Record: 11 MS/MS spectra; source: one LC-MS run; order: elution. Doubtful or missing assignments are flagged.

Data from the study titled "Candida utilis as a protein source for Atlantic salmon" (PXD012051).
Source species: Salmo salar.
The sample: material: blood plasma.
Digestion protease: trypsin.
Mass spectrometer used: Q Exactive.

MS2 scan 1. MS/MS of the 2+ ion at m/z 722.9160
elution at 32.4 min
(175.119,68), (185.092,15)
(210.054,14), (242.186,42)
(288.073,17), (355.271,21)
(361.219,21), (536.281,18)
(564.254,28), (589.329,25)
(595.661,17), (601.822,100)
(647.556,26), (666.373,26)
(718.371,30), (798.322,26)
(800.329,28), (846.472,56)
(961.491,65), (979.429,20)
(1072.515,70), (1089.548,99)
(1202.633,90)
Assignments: 175.119: y1 +R, 361.219: y3 +VS, 589.329: y5 +VE, 718.371: y6 +E, 846.472: y7 +K, 961.491: y8 +D, 1089.548: y9 +Q, 1202.633: y10 +I, 601.822: y10^2, 242.186: b2 +LK, 355.271: b3 +I, 1072.515: y9-NH3, 536.281: y9-H2O^2
Sequence: LKIQDKEVEVSR with an M+1 precursor (confidence 0.99)
Monoisotopic mass: 1442.8093 Da
Protein: Inter-alpha-trypsin inhibitor heavy chain H3 isoform X1 (LOC106583443, A0A1S3P657)
Position in protein: 881-892
Residues the ladder does not order: L1-K2, V8-E9, V10-S11

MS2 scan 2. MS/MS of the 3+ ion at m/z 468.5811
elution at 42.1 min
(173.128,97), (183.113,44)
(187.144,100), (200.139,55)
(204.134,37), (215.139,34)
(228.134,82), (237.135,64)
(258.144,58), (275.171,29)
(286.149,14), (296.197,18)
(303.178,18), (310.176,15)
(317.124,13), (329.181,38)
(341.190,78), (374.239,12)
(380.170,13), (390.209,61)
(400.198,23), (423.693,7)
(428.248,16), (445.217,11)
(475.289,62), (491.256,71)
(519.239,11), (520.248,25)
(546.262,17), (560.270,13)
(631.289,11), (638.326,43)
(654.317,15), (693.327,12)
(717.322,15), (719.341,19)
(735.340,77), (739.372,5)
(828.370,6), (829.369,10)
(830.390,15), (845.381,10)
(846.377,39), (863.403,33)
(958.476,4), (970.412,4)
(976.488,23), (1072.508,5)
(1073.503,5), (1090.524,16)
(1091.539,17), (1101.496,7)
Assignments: 204.134: y2 +GK, 520.248: y4 +YH[Oxidation], 735.340: y6 +SQ, 863.403: y7 +Q, 976.488: y8 +L, 1090.524: y9 +N, 428.248: b4, 631.289: y5-NH3, 717.322: y6-H2O, 845.381: y7-H2O, 846.377: y7-NH3, 423.693: y7-NH3^2, 958.476: y8-H2O, 1072.508: y9-H2O, 1073.503: y9-NH3, 183.113: b2-H2O, 296.197: b3-H2O, 173.128: a2, 329.181: int(TLN)
Sequence: VTLNLQSQYH[Oxidation]GK (confidence 0.45); alternatively none of these (confidence 0.55)

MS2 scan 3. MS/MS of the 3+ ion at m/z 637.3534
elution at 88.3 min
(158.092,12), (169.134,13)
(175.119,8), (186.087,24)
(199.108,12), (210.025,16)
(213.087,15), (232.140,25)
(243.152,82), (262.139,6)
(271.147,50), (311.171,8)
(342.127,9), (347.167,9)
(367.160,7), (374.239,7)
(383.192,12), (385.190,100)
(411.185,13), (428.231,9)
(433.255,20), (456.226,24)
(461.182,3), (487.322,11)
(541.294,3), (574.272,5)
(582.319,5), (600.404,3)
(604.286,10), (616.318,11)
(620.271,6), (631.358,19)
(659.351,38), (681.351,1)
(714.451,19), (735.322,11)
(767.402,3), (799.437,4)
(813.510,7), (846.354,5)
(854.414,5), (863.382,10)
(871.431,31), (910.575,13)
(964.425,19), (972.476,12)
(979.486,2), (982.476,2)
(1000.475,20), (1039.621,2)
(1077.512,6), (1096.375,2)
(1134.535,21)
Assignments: 374.239: y3 +NIK, 487.322: y4 +L, 600.404: y5 +I, 714.451: y6 +N, 813.510: y7 +V, 910.575: y8 +P, 1039.621: y9 +E, 433.255: b3 +RLY, 659.351: b5 +PE, 871.431: b7 +PD, 1000.475: b8 +E, 854.414: b7-NH3, 982.476: b8-H2O, 972.476: a8, 631.358: prec-H2O^3, 311.171: int(PVN), 342.127: int(EPD)
Sequence: RLYPEPDEPVNILNIK (confidence 0.99)
Monoisotopic mass: 1909.0309 Da
Protein: Apolipoprotein B-100 (apoba, A0A1S3SQ44)
Position in protein: 134-149
Residues the ladder does not order: R1-Y3, P4-E5, P6-D7, N14-K16

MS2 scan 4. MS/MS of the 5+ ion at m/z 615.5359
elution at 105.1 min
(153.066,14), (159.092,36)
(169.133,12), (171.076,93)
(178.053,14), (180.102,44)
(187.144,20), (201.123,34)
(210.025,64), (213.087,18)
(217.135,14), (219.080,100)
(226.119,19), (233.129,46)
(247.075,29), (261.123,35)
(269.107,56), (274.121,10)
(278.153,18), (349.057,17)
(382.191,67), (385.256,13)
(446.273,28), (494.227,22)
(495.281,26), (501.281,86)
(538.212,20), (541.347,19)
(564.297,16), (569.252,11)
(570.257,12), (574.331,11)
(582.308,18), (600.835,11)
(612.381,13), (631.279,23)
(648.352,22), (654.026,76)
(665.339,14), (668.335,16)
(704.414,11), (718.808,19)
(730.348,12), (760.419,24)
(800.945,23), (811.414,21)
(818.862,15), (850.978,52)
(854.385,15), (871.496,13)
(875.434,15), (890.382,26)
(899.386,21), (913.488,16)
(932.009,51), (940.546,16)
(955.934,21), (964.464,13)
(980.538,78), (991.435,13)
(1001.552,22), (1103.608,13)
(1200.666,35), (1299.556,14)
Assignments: 446.273: y4, 574.331: y5 +Q, 875.434: y7 +DW, 800.945: y13^2, 932.009: y15^2 +YV, 980.538: y16^2 +P, 654.026: y16^3, 269.107: b2 +MH, 382.191: b3 +L, 582.308: b5 +LS, 811.414: b7 +TQ, 564.297: b5-H2O, 665.339: b6-H2O, 159.092: imm(W)
Sequence: MHLLSTQSTIPYVLRIELTDWQGNKK with an M+2 precursor (confidence 0.90)
Monoisotopic mass: 3070.6274 Da
Protein: Fibrinogen gamma chain (fgg, A0A1S3RF10)
Position in protein: 252-277
Residues the ladder does not order: M1-H2, L4-S5, T6-Q7, S8-I10, Y12-V13, L14-T19, D20-W21, G23-K26

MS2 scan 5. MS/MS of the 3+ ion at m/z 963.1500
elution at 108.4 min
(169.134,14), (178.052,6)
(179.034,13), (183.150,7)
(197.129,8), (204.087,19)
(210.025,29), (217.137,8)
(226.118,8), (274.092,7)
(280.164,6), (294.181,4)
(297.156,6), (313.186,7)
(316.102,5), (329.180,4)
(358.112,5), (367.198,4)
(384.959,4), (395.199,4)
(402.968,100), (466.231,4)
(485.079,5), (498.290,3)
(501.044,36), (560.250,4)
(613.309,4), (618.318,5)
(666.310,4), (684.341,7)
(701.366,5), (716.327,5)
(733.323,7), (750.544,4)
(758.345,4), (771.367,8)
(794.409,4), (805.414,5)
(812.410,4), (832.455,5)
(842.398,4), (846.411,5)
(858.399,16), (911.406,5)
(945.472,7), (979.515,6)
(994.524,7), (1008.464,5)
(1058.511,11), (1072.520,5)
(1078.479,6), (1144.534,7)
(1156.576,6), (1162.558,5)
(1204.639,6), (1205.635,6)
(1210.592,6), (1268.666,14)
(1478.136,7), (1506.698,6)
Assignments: 395.199: y3 +M[Oxidation]TK, 466.231: y4 +A, 613.309: y5 +F, 684.341: y6 +A, 771.367: y7 +S, 858.399: y8 +S, 1058.511: y10 +SI, 1268.666: y12 +PI, 313.186: b3 +QLA, 994.524: y10-CH4SO, 618.318: b12-H2O^2
Sequence: QLAQGKPSESNIFMSPISISSAFAM[Oxidation]TK with an M+1 precursor (confidence 0.80); alternatively QLAQGKPSESN[Deamidated]IFMSPISISSAFAM[Oxidation]TK (confidence 0.05); alternatively none of these (confidence 0.15)
The 1 Da shift has two readings: isotope or deamidation.
Protein: Antithrombin-III (antithrombin, Q9PTA8)
Position in protein: 84-110

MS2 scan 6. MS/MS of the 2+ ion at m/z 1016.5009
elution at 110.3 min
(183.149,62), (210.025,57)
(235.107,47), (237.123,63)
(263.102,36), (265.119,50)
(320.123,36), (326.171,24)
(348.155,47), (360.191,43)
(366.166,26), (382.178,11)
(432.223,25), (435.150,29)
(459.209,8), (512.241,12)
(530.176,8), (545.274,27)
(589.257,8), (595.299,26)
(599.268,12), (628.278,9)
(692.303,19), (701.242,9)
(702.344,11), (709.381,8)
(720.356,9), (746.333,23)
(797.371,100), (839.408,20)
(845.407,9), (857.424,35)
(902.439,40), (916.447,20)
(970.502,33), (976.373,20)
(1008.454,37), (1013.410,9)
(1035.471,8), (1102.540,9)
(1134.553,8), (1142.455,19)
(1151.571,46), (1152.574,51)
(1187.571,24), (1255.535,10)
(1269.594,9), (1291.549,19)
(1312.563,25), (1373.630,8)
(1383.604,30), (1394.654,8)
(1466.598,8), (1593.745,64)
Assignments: 512.241: y4, 599.268: y5 +S, 746.333: y6 +F, 845.407: y7 +V, 916.447: y8 +A, 1187.571: y11 +GVD, 545.274: b4
Sequence: TWKELANGVDAVFSYSDK with an M+2 precursor (confidence 0.75); alternatively TWKELAN[Deamidated]GVDAVFSYSDK with an M+1 precursor (confidence 0.10)
The 1 Da shift has two readings: isotope or deamidation.
Protein: Hemopexin (hpxb, A0A1S3MVQ2)
Position in protein: 294-311

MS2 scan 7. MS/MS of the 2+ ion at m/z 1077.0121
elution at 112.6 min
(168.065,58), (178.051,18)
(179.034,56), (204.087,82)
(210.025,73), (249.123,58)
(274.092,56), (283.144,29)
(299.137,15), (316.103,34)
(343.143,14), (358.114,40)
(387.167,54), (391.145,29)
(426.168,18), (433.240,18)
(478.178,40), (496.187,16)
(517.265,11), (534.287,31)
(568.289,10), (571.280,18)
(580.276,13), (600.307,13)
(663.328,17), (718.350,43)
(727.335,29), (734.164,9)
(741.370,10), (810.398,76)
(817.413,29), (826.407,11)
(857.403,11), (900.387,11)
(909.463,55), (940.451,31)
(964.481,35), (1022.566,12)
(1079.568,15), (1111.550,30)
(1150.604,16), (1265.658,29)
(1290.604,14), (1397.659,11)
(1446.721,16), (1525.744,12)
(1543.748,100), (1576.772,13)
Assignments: 571.280: y5, 718.350: y6 +F, 817.413: y7 +V, 964.481: y8 +F, 1290.604: y10 +YY, 1446.721: y12 +GV, 1543.748: y13 +P, 249.123: b2 +FT, 496.187: b4 +C[Carbamidomethyl]S, 1525.744: y13-H2O, 391.145: b3-H2O, 478.178: b4-H2O, 580.276: int(PGVYY)
Sequence: FTC[Carbamidomethyl]SIPGVYYFVFHSEAK with an M+1 precursor (confidence 0.99)
Monoisotopic mass: 2151.0135 Da
Protein: Complement C1q subcomponent subunit C (C1QC, B5X3K9)
Position in protein: 151-168
Residues the ladder does not order: F1-T2, C3-S4, G7-V8, H14-K18

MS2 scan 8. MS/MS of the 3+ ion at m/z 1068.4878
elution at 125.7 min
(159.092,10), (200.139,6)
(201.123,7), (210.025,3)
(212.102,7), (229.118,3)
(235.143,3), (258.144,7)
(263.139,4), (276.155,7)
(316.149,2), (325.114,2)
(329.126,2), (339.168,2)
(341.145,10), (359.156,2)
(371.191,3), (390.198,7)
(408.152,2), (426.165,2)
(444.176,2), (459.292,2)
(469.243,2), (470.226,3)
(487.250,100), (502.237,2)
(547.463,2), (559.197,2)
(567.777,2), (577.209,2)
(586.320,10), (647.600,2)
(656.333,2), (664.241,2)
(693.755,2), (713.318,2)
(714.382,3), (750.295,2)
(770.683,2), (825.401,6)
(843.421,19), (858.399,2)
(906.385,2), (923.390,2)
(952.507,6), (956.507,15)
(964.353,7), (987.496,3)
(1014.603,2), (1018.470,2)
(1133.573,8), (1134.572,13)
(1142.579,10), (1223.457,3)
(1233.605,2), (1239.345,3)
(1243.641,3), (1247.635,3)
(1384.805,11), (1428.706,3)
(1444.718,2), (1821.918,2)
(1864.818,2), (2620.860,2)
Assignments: 276.155: y2 +EK, 390.198: y3 +N, 487.250: y4 +P, 586.320: y5 +V, 714.382: y6 +Q, 843.421: y7 +E, 956.507: y8 +I, 1142.579: y9 +W, 1243.641: y10 +T, 1444.718: y12 +SN, 577.209: b6, 664.241: b7 +S, 964.353: b10 +N[Deamidated]GQ, 258.144: y2-H2O, 469.243: y4-H2O, 470.226: y4-NH3, 825.401: y7-H2O, 444.176: b5-H2O, 559.197: b6-H2O, 212.102: int(PN), 341.145: int(PNE), 371.191: int(IEQ), 159.092: imm(W)
Sequence: DGSTTDSN[Deamidated]GQM[Oxidation]QYLLESNTWIEQVPNEK with an M+2 precursor (confidence 0.50); alternatively DGSTTDSNGQM[Oxidation]QYLLESNTWIEQVPNEK with an M+3 precursor (confidence 0.35); alternatively none of these (confidence 0.15)
The 1 Da shift has two readings: isotope or deamidation.
Protein: Complement C4 (LOC106573398, A0ABM3EVL7)
Position in protein: 1669-1696

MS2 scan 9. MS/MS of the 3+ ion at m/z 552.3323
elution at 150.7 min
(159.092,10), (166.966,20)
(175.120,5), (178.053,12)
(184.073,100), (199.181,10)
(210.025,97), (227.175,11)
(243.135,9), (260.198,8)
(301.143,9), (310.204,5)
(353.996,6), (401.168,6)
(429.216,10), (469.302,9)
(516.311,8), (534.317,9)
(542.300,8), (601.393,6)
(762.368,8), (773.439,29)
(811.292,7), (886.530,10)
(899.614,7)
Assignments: 260.198: y2 +LK, 601.393: y5 +EVL, 773.439: y7 +GD, 886.530: y8 +L, 227.175: b2 +LI, 469.302: b4 +IE, 199.181: a2, 401.168: int(GDEV), 429.216: int(IEW), 542.300: int(IIEW), 159.092: imm(W)
Sequence: LIIEWLLGDEVLLK with an M+1 precursor (confidence 0.90)
Monoisotopic mass: 1652.9753 Da
Protein: Vascular cell adhesion protein 1 isoform X1 (LOC106598299, A0A1S3QXK6)
Position in protein: 175-188
Residues the ladder does not order: I3-E4, W5-L6, G8-D9, E10-L12, L13-K14

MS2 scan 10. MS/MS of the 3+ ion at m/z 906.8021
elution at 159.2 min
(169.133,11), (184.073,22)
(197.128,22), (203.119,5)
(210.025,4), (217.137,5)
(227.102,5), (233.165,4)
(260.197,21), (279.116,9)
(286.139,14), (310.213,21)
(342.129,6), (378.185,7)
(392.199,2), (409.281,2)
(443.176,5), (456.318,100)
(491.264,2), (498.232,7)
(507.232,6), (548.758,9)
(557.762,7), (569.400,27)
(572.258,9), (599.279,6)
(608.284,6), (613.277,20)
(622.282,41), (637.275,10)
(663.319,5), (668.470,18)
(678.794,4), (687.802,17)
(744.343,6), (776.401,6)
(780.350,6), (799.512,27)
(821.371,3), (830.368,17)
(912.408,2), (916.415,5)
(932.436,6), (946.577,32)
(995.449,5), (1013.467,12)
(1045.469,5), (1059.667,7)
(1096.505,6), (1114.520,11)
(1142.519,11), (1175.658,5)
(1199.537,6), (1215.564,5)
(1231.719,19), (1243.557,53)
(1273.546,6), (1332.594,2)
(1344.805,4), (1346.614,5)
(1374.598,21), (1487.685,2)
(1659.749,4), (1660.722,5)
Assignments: 260.197: y2 +IK, 456.318: y4 +PV, 569.400: y5 +L, 668.470: y6 +V, 799.512: y7 +M, 946.577: y8 +F, 1059.667: y9 +L, 1231.719: y11 +GD, 1344.805: y12 +L, 443.176: b4, 1013.467: b9, 507.232: b9^2, 1114.520: b10 +T, 557.762: b10^2, 1243.557: b11 +E, 622.282: b11^2, 1374.598: b12 +M, 687.802: b12^2, 1487.685: b13 +L, 744.343: b13^2, 830.368: b15^2 +GD, 995.449: b9-H2O, 498.232: b9-H2O^2, 1096.505: b10-H2O, 548.758: b10-H2O^2, 613.277: b11-H2O^2, 678.794: b12-H2O^2, 821.371: b15-H2O^2, 1215.564: a11, 169.133: int(PV-CO), 197.128: int(PV), 227.102: int(PE), 279.116: int(FM), 286.139: int(LGD), 310.213: int(VLP), 342.129: int(PED), 378.185: int(FMV), 392.199: int(LFM), 409.281: int(VLPV)
Sequence: TPEDIRD[Dehydrated]GFTEMLGDLFMVLPVIK (confidence 0.75); alternatively none of these (confidence 0.25)

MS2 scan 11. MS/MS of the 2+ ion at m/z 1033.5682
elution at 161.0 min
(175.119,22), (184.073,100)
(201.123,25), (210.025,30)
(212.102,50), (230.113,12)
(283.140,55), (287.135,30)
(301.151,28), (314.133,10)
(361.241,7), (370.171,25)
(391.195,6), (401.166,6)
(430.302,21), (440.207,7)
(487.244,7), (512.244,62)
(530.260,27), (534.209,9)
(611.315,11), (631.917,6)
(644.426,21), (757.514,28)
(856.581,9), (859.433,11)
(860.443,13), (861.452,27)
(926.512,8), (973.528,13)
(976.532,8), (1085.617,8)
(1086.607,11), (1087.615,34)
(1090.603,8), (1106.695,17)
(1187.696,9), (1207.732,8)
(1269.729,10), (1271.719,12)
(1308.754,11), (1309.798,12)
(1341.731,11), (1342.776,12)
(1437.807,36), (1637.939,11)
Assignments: 430.302: y4, 644.426: y6 +LT, 757.514: y7 +L, 856.581: y8 +V, 1106.695: y10 +SY, 1207.732: y11 +T, 1308.754: y12 +T, 1437.807: y13 +E, 1637.939: y15 +TV, 230.113: b2 +[Carbamyl]-VS, 301.151: b3 +A, 530.260: b5 +QT, 212.102: b2-H2O, 283.140: b3-H2O, 512.244: b5-H2O, 611.315: b6-H2O, 201.123: int(TV), 287.135: int(SAQ)
Sequence: [Carbamyl]-VSAQTVETTSYVLLTGLIK (confidence 0.85); alternatively none of these (confidence 0.15)
Monoisotopic mass: 2065.1307 Da
Protein: Complement C5 isoform X1 (c5, A0A1S3PRG9)
Position in protein: 1258-1276
Residues the ladder does not order: V1-S2, S10-Y11, L14-T15, G16-K19